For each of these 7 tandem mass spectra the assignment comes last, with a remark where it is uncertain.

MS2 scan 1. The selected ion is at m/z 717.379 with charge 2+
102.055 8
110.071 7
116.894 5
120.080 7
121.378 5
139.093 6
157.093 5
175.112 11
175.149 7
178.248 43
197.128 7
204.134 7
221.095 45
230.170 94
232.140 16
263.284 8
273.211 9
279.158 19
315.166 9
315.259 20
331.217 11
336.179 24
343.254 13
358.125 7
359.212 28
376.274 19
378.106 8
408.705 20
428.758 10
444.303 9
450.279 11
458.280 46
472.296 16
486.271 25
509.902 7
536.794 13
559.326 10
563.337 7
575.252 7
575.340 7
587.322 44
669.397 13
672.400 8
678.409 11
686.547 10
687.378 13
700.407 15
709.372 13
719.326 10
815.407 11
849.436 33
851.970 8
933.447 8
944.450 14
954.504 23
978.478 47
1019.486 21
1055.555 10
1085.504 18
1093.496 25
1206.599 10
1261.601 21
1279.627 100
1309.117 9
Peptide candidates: none found

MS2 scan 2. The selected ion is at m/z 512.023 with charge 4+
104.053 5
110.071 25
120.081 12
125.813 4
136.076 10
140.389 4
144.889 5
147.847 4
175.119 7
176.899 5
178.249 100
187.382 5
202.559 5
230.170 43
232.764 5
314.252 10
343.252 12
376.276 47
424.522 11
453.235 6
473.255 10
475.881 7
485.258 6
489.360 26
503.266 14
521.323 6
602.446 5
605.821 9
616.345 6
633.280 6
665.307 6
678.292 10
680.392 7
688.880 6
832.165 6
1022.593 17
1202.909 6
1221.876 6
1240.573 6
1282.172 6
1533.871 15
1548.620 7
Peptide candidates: no reliable match

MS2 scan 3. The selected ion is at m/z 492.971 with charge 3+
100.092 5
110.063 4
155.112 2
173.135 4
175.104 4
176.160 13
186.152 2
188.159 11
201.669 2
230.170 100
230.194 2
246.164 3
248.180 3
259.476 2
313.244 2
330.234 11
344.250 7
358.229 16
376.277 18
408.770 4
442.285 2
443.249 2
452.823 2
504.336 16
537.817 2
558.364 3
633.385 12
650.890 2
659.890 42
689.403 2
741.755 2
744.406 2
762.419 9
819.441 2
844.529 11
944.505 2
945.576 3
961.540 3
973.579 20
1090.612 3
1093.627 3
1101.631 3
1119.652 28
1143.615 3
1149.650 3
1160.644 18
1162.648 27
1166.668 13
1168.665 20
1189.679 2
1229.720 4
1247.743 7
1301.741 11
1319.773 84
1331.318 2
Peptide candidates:
* (tmt)-AK(tmt)EGEQK(tmt) (about even)
Interpreted peaks:
- 376.28: y1+
- 504.34: y2+
- 633.39: y3+
- 819.44: y5+
- 844.53: b4+
- 973.58: b5+
- 1101.63: b6+
- 945.58: a5+
- 230.17: whole tag

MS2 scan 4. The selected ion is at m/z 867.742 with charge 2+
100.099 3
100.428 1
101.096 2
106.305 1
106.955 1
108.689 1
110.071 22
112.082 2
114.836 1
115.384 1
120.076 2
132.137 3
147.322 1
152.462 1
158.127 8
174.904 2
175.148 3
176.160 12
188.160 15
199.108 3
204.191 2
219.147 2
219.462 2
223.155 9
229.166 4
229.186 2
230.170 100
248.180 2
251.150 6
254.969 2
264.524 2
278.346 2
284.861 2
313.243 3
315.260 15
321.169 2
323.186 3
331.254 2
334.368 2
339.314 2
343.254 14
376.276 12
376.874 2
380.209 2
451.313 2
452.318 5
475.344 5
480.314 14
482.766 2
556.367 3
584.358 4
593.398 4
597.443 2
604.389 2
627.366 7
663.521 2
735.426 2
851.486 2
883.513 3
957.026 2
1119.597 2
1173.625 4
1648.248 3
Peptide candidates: unknown

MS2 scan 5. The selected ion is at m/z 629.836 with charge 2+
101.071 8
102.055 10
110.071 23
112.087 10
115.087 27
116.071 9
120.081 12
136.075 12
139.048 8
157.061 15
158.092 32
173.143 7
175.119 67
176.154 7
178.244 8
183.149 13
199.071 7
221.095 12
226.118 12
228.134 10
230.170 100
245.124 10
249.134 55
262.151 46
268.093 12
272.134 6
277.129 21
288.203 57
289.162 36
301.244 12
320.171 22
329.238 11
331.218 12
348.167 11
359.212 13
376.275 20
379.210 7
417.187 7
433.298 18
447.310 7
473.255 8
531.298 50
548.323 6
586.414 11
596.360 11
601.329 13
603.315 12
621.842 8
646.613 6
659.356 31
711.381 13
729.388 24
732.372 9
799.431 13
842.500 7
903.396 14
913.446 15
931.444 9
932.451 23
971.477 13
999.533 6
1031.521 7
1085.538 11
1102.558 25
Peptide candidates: no reliable match

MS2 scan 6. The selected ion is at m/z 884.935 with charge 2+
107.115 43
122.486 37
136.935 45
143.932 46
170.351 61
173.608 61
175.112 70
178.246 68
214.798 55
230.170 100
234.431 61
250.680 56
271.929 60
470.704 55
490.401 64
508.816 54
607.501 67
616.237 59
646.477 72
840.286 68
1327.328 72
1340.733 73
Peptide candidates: unassigned

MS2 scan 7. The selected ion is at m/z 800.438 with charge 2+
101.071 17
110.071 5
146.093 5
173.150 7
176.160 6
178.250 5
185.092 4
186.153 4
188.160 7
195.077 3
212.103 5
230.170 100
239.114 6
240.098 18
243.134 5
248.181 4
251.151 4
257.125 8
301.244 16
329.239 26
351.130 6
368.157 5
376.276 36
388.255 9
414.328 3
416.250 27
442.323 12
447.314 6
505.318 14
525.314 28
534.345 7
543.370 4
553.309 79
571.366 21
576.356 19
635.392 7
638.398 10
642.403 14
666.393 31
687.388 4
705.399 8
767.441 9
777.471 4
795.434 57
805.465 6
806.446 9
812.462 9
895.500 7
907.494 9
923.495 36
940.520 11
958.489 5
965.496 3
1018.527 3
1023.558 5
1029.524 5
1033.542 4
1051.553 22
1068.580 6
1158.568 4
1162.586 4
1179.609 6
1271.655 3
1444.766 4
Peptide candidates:
* (tmt)-VIEAYC(cam)TSAK(tmt) (highly likely)
Calculated monoisotopic mass: 1598.8744 Da
Interpreted peaks:
- 376.28: y1+
- 447.31: y2+
- 534.35: y3+
- 635.39: y4+
- 958.49: y6+
- 1029.52: y7+
- 1158.57: y8+
- 1271.66: y9+
- 329.24: b1+
- 442.32: b2+
- 571.37: b3+
- 642.40: b4+
- 805.47: b5+
- 965.50: b6+
- 301.24: a1+
- 414.33: a2+
- 543.37: a3+
- 777.47: a5+
- 230.17: whole tag

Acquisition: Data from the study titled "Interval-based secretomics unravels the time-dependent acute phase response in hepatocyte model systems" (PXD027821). Sample species: Homo sapiens. Proteins were subjected to digestion with trypsin. Measured on Q Exactive.